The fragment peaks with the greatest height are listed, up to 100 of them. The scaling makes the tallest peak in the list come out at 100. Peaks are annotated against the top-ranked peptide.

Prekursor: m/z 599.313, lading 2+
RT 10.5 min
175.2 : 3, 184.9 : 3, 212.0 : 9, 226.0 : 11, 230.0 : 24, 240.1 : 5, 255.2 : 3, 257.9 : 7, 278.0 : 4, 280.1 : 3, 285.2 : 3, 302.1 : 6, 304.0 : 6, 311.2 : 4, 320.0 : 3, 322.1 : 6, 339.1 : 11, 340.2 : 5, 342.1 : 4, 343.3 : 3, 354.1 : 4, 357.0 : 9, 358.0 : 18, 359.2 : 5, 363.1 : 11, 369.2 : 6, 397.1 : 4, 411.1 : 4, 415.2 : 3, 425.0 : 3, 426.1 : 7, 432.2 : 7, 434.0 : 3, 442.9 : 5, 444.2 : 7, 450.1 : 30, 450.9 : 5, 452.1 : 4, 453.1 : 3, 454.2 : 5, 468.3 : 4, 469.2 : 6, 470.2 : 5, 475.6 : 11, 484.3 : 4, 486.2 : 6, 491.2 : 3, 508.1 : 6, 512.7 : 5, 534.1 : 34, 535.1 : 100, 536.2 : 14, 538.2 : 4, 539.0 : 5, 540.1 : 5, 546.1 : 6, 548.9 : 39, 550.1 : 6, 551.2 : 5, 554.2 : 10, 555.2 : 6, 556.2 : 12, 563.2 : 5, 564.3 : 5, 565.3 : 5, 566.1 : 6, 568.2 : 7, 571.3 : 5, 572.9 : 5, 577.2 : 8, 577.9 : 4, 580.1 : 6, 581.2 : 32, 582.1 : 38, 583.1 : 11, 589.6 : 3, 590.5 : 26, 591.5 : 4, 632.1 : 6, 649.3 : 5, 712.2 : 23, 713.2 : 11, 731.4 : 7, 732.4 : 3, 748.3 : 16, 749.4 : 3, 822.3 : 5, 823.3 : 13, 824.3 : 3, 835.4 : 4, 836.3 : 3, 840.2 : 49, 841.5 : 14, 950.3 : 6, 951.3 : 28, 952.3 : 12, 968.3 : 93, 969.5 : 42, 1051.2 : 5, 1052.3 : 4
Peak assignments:
ion	m/z
y3	363.1
y4	450.1
y6	712.2
y6²⁺	357.0
y7	840.2
y8	968.3
y9²⁺	548.9
b2	230.0
b3	358.0
b4	486.2
b5	649.3
b6	748.3
b7	835.4
y7-H2O	822.3
y7-NH3	823.3
y8-H2O	950.3
y8-NH3	951.3
y8-H2O²⁺	475.6
b2-H2O	212.0
p-H2O²⁺	590.5
b3 iso1	359.2
y4 iso1	450.9
y6 iso1	713.2
b6 iso1	749.4
y7-NH3 iso1	824.3
y8-NH3 iso1	952.3
Interpretation: TKQQYVSSEK (confidence 99%)
Monoisotopic mass: 1196.6037 Da | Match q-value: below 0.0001 | Protein: DNA topoisomerase 1 (topA, P06612) | Residues: 835-844 | Precursor neutral mass: 1196.611 Da

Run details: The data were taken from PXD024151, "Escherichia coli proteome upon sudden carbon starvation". The sample was prepared from Escherichia coli. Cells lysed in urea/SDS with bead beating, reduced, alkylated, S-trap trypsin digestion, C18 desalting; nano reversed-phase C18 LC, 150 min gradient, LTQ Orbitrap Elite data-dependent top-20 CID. Proteolytic enzyme: trypsin. Acquired on LTQ Orbitrap Elite with CID. Fragments were measured at unit resolution, so match them within 0.5 m/z.